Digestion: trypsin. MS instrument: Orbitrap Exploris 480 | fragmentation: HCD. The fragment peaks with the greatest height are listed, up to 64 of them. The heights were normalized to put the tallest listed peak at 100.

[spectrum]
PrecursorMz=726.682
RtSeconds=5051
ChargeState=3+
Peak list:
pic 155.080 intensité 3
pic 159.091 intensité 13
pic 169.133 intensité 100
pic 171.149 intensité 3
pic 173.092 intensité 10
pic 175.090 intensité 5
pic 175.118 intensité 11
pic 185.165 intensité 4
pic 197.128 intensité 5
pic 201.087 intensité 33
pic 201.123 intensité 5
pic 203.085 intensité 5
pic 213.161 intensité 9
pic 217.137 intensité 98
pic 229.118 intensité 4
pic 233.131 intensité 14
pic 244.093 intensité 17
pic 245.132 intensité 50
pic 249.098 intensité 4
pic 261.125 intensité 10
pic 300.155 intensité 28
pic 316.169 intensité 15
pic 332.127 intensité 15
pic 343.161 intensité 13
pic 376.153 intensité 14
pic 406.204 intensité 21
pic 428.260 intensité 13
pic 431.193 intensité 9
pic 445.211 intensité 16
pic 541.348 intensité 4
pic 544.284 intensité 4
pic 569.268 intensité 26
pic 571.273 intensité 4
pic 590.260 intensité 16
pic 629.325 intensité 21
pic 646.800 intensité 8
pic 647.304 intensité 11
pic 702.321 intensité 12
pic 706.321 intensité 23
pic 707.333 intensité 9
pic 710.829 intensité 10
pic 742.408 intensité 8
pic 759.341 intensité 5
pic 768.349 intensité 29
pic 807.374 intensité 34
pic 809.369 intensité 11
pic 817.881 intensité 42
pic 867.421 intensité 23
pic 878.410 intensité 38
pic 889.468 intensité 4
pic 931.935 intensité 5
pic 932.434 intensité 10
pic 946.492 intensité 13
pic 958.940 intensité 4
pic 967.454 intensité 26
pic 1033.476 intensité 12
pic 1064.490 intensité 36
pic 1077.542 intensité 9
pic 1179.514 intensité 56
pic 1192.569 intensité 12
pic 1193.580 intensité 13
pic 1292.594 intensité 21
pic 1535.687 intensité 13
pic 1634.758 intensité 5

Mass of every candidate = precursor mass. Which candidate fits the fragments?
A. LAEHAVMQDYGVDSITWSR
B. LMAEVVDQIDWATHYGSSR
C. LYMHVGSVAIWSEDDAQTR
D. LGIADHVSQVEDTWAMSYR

B = LMAEVVDQIDWATHYGSSR. Matched ions (b and y): 2 for A, 24 for B, 2 for C and 1 for D.

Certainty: near certain, 99%
Fragment ions: 217.14 [a_2], 1179.51 [y_10], 245.13 [b_2], 817.88 [y_14(2+)], 878.41 [y_8], 1064.49 [y_9], 807.37 [y_7], 201.09 [int AE], 768.35 [y_13(2+)], 300.16 [int AEV], 967.45 [y_17(2+)], 569.27 [y_5], 867.42 [y_15(2+)], 706.32 [y_6], 406.20 [y_4], 1292.59 [y_11], 244.09 [int DQ], 445.21 [b_4], 590.26 [y_10(2+)], 332.13 [int MAE], 316.17 [b_3], 343.16 [int VDQ], 1535.69 [y_13], 159.09 [immonium W], 702.32 [y_12-NH3(2+)], 809.37 [y_14-NH3(2+)], 175.12 [y_1], 647.30 [y_11(2+)+i], 173.09 [int AT], 932.43 [y_16(2+)+i], 710.83 [y_12(2+)], 431.19 [y_8-NH3(2+)], 646.80 [y_11(2+)], 203.09 [int MA], 175.09 [int MA-CO], 201.12 [int EV-CO], 1634.76 [y_14], 931.94 [y_16(2+)], 759.34 [y_13-H2O(2+)], 229.12 [int EV], 958.94 [b_17(2+)], 544.28 [b_5], 155.08 [int AT-H2O]